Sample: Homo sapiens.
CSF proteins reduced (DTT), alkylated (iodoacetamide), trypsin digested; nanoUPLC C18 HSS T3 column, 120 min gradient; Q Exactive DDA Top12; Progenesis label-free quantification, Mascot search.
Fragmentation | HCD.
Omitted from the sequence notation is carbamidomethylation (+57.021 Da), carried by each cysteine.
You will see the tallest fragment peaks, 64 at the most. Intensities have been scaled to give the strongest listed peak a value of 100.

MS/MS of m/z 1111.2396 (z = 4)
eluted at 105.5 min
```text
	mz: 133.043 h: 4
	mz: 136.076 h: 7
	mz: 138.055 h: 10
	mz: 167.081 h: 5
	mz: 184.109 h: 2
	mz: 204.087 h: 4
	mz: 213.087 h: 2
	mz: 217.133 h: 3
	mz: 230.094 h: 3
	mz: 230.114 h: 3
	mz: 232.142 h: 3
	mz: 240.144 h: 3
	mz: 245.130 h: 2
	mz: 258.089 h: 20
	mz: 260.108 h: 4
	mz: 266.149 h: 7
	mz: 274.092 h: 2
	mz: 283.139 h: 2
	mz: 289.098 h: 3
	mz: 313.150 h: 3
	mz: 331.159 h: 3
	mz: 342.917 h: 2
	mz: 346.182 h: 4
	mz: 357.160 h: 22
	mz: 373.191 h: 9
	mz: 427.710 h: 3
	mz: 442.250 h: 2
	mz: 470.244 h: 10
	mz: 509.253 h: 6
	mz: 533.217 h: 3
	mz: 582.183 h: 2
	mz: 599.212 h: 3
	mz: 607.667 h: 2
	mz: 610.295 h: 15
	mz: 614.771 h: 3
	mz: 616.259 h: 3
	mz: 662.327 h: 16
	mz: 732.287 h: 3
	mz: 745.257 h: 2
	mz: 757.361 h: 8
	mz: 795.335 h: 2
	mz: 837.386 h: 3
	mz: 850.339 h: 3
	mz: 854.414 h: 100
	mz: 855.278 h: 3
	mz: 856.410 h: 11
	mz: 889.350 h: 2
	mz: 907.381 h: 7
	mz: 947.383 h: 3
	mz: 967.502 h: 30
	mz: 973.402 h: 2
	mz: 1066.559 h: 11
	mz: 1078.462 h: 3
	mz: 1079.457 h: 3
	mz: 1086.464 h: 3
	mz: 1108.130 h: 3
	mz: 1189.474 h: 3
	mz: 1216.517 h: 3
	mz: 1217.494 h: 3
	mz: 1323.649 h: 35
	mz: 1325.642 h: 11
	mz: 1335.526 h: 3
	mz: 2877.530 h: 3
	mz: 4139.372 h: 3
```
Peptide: QMLCTCLGNGVSCQETAVTQTYGGNSN(deam)GEPCVLPFTYNGR
Reliability: 0.40
Not ruled out: QMLCTCLGNGVSCQETAVTQTYGGNSNGEPCVLPFTYNGR isolated at M+1, 0.30; QMLCTCLGNGVSCQETAVTQTYGGN(deam)SNGEPCVLPFTYNGR, 0.10; QMLCTCLGNGVSCQETAVTQ(deam)TYGGNSNGEPCVLPFTYNGR, 0.05; other, 0.15
Measured neutral mass: 4440.929 Da
What each peak is for the first candidate: [(133.043, "immonium C(cam)"), (136.076, "immonium Y"), (230.094, "internal PC-CO"), (230.114, "internal TQ"), (232.142, "y2+"), (245.130, "internal ML"), (258.089, "internal PC"), (260.108, "b2+"), (289.098, "internal CQ"), (313.150, "internal TQT-H2O"), (331.159, "internal TQT"), (346.182, "y3+"), (357.160, "internal PCV"), (373.191, "b3+"), (427.710, "y7++"), (470.244, "internal PCVL"), (509.253, "y4+"), (533.217, "b4+"), (610.295, "y5+"), (616.259, "b5-H2O+"), (662.327, "y11++"), (757.361, "y6+"), (837.386, "y7-NH3+"), (854.414, "y7+"), (907.381, "b7+"), (947.383, "b8-NH3+"), (967.502, "y8+"), (1066.559, "y9+"), (1078.462, "b9+"), (1079.457, "b9+ 13C"), (1216.517, "b11-H2O+"), (1217.494, "b11-NH3+"), (1323.649, "y11+")]